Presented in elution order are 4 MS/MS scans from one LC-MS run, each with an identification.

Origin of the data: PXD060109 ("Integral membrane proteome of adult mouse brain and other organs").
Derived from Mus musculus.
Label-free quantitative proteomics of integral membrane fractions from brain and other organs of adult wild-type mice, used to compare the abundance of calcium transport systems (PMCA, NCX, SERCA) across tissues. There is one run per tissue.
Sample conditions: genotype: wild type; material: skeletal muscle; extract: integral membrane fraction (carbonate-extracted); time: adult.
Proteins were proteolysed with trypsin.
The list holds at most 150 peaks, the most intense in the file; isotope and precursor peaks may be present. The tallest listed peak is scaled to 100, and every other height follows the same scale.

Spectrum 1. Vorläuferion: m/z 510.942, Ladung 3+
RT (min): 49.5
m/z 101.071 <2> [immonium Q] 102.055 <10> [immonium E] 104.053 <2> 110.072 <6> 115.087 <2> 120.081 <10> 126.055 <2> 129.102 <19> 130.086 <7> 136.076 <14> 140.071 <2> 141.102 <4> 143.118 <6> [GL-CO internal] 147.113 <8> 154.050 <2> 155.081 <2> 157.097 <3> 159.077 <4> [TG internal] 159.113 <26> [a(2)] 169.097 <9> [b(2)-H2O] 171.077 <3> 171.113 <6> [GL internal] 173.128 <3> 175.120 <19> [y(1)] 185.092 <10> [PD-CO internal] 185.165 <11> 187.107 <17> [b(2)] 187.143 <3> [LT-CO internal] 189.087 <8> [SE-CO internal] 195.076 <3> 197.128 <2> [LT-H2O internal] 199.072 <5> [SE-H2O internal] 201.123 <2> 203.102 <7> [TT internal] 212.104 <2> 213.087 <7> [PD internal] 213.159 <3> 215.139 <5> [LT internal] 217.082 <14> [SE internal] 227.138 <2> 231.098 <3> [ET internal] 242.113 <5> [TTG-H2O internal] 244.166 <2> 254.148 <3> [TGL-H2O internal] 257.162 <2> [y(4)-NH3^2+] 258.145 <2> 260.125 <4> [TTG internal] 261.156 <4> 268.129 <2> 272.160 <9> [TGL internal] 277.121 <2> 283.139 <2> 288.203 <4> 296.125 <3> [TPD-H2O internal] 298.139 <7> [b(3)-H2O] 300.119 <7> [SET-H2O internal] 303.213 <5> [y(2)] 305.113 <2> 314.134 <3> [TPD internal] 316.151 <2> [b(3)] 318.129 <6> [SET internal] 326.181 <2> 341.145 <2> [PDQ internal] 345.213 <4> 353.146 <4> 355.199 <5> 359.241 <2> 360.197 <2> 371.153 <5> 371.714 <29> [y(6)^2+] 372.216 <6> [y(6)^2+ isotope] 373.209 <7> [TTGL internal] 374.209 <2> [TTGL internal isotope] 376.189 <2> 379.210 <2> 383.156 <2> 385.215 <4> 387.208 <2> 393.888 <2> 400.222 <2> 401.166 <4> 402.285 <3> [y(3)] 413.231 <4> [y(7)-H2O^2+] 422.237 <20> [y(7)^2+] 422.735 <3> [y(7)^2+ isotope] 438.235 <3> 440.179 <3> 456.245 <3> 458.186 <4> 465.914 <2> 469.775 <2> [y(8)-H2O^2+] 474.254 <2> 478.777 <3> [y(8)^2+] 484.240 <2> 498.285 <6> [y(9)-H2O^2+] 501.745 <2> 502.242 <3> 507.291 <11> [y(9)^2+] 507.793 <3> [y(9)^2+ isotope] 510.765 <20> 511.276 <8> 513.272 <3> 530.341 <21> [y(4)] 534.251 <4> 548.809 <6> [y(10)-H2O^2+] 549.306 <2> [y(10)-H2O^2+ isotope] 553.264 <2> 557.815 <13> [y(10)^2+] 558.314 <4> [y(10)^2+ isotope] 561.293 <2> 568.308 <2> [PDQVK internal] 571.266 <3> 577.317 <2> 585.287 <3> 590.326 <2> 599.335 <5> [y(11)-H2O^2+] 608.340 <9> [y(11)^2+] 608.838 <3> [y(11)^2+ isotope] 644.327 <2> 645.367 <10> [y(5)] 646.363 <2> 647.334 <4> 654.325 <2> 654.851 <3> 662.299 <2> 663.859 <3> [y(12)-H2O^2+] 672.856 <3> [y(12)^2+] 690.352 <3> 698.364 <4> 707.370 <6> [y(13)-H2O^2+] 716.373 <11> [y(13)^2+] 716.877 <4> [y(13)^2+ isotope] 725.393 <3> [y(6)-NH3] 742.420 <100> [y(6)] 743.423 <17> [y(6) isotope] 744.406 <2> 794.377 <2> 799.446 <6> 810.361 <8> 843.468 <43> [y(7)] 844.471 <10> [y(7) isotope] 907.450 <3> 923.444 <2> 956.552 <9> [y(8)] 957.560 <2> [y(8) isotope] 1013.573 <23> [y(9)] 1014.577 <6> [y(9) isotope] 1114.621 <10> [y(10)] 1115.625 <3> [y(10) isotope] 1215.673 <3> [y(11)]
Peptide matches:
* VSETTGLTPDQVKR (confidence 99%)
Formula: C64H111N19O24
Residues whose order the peaks leave open: none

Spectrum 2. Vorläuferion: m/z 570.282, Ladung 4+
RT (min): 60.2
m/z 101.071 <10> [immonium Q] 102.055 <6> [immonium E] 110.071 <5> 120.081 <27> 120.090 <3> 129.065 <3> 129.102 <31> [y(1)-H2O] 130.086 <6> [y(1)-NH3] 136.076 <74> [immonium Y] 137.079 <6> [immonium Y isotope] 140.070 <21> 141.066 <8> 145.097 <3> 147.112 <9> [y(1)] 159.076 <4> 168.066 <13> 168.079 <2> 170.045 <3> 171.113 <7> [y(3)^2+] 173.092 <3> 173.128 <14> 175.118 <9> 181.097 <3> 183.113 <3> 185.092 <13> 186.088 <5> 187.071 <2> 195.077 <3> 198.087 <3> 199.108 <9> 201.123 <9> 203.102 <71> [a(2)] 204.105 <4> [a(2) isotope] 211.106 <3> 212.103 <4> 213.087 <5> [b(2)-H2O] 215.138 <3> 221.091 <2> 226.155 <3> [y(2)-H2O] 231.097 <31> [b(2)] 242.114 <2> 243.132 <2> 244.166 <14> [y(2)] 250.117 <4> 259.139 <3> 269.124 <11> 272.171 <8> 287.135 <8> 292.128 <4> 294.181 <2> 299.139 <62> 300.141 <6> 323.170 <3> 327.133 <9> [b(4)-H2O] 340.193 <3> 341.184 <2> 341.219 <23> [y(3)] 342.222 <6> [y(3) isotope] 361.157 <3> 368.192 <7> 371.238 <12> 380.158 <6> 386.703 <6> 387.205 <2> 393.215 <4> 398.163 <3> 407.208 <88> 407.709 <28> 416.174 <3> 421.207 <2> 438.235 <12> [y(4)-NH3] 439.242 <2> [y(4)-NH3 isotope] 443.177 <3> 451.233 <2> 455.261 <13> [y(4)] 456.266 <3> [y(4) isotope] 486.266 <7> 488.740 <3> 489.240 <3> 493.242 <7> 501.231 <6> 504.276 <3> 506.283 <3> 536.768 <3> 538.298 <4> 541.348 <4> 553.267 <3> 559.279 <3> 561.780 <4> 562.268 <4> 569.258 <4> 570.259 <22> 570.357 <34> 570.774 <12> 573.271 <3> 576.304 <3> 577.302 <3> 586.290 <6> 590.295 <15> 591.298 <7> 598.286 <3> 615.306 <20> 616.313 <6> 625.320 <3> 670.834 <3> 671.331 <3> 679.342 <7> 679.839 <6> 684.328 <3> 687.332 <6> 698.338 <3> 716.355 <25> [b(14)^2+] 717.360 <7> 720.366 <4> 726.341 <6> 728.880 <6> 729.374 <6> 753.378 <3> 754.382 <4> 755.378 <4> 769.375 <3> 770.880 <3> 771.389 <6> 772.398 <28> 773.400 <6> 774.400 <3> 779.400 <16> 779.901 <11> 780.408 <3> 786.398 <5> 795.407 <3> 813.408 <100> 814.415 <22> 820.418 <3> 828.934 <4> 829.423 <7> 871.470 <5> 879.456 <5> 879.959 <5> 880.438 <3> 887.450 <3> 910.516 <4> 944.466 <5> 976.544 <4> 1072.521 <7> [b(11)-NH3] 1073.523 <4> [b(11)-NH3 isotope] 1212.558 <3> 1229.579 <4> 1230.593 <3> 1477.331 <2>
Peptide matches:
* TEGGTTVTVKDDQVYPMNPPK isolated at M+1 (confidence 90%)
Formula: C98H157N25O35S
Residues whose order the peaks leave open: T1-E2, G3-V14, Y15-M17

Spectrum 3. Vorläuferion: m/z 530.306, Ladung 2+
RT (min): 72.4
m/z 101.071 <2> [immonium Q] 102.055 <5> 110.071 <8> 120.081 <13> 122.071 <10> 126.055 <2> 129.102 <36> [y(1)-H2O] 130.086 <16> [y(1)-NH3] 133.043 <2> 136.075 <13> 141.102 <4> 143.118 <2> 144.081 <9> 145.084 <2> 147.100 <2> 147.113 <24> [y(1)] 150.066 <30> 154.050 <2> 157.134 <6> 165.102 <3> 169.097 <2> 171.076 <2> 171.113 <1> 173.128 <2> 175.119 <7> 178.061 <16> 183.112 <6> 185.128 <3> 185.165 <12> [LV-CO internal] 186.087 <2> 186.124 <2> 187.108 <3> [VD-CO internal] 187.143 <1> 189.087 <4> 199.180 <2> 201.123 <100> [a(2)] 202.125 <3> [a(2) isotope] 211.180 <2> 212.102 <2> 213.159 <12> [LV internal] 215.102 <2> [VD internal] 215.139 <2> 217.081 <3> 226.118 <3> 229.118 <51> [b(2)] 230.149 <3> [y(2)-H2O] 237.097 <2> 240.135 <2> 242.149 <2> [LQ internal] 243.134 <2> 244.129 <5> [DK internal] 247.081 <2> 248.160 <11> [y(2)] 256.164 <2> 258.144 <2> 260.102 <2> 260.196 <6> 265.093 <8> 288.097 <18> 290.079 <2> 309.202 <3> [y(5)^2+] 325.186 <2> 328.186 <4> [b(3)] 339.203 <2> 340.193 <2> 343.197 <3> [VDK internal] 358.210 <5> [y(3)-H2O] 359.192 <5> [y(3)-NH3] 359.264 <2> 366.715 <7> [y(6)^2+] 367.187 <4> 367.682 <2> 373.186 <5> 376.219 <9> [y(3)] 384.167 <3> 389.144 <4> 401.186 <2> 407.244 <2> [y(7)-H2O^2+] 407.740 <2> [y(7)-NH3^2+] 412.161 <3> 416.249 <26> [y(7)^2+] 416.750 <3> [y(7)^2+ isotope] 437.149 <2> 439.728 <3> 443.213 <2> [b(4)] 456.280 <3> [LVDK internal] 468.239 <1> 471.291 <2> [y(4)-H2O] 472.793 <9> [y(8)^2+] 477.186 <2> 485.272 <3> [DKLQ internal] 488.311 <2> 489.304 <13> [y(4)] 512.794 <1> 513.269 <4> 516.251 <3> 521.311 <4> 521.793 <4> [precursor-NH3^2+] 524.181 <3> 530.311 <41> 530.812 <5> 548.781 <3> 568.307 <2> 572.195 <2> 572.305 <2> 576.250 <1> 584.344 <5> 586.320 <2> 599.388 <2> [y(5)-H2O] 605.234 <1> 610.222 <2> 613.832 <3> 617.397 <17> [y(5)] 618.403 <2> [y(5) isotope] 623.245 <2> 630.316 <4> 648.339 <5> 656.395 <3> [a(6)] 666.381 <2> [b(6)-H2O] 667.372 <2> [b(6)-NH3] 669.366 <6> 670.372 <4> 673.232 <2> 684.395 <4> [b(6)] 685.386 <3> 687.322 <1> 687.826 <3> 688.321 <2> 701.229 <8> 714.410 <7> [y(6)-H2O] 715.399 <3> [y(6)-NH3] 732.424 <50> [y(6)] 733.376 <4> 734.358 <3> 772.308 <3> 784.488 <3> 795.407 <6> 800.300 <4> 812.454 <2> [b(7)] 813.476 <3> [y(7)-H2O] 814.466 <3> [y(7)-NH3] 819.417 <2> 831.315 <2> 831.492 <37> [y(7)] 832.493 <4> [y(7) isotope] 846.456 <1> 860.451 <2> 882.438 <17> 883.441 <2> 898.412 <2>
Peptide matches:
* DLVDKLQTK (confidence 99%)
Formula: C46H82N12O16
Residues whose order the peaks leave open: none

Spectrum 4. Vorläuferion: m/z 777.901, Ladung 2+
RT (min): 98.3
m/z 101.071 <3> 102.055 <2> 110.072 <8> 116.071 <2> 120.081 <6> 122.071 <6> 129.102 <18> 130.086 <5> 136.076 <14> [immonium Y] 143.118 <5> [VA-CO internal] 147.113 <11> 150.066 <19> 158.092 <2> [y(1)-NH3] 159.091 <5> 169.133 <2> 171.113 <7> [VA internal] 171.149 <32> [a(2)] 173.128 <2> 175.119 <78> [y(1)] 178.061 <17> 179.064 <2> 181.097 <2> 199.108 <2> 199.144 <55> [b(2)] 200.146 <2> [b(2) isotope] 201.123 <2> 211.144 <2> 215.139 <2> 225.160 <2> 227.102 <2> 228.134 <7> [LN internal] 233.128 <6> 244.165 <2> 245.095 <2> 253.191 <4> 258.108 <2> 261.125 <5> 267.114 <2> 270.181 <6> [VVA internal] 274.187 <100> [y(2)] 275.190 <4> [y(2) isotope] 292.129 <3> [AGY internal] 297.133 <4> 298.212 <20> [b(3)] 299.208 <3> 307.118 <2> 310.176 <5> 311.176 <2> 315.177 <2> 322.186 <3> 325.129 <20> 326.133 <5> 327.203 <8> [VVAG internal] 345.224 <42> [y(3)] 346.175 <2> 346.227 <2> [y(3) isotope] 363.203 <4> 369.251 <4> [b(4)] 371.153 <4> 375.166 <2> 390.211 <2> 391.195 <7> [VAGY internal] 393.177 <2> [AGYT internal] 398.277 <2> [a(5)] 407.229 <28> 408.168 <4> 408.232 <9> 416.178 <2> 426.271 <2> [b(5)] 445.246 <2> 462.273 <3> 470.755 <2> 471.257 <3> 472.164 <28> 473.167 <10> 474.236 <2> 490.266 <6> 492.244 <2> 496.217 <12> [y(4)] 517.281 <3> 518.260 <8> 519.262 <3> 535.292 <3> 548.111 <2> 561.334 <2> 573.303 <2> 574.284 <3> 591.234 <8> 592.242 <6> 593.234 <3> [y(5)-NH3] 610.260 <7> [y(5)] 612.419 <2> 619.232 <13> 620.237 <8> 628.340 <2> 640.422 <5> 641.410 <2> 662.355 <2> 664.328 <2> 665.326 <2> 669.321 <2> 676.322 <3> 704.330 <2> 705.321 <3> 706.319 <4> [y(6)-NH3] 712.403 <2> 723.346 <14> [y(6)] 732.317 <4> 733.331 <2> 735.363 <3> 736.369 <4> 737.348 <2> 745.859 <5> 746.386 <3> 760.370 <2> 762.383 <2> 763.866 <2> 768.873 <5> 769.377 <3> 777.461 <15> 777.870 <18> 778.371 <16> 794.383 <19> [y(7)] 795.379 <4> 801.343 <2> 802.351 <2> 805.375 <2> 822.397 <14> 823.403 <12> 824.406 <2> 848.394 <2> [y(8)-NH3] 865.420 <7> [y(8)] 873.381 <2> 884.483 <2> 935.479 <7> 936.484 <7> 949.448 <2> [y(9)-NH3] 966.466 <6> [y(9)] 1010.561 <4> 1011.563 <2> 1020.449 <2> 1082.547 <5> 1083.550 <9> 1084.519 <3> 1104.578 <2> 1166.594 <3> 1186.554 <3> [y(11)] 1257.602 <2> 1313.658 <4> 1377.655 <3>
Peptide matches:
* VVVAGYTAALNC(+47.98)AVR (confidence 90%)
Formula: C66H111N19O22S
Residues whose order the peaks leave open: none